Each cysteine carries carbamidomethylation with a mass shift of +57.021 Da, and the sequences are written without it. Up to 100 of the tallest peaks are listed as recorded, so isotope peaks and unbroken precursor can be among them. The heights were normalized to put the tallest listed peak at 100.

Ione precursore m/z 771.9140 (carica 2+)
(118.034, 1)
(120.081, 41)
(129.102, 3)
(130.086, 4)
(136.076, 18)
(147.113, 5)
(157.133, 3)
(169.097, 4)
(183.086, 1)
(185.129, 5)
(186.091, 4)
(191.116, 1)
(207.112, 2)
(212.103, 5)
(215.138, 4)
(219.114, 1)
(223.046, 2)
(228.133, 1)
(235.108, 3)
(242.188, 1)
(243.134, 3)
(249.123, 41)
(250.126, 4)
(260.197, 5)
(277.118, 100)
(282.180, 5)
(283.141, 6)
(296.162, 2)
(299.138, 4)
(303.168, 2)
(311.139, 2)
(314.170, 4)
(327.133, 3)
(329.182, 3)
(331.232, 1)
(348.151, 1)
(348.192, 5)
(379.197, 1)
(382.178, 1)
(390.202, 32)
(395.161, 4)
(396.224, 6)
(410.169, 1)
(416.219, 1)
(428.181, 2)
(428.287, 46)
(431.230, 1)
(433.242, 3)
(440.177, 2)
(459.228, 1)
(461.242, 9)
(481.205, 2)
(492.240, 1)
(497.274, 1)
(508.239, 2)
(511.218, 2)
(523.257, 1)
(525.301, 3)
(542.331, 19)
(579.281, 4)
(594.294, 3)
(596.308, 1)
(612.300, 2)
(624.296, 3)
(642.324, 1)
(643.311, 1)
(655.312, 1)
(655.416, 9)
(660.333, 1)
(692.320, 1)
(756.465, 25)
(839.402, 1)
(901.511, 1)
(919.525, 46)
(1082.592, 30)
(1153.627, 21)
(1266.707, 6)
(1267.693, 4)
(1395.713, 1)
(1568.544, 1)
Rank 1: FELAYYTINPAIK
Probability correct: 99%
PTMs: none
Elemental formula: C75H111N15O20
Backbone bonds with an ion: 11 of 12
From protein: Argininosuccinate synthase (BJF96_g8571, A0A2J8D106)
Location: 129-141
Taxon: Verticillium dahliae
Annotated peaks:
imm F: 120.081
y1-18: 129.102
y1-17: 130.086
imm Y: 136.076
y1: 147.113
internal LA-28: 157.133
internal PA: 169.097
internal LA: 185.129
internal AY-28: 207.112
internal NP: 212.103
internal TI: 215.138
internal IN: 228.133
internal AY: 235.108
y2-18: 242.188
internal EL: 243.134
a2: 249.123
a2 isotope: 250.126
y2: 260.197
b2: 277.118
internal PAI: 282.180
internal NPA: 283.141
internal ELA-18: 296.162
internal YY-28: 299.138
internal ELA: 314.170
internal YY: 327.133
internal TIN: 329.182
y3: 331.232
internal LAY: 348.192
b3: 390.202
internal INPA: 396.224
internal YYT-18: 410.169
internal YYT: 428.181
y4: 428.287
a4: 433.242
b4: 461.242
y5-17: 525.301
y5: 542.331
a5: 596.308
b5: 624.296
y6: 655.416
y7: 756.465
y8-18: 901.511
y8: 919.525
y9: 1082.592
y10: 1153.627
y11: 1266.707

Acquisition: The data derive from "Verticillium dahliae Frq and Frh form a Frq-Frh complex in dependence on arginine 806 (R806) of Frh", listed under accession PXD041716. Sampled organism(s): Verticillium dahliae JR2. Sample details: strain: JR2; material: mycelium; medium: simulated xylem medium; time: 2 days; extract: GFP pull-down eluate. Proteolytic enzyme: trypsin. Note that the instrument was Q Exactive HF. Fragment m/z values are singly charged equivalents where a charge could be assigned, and as recorded otherwise.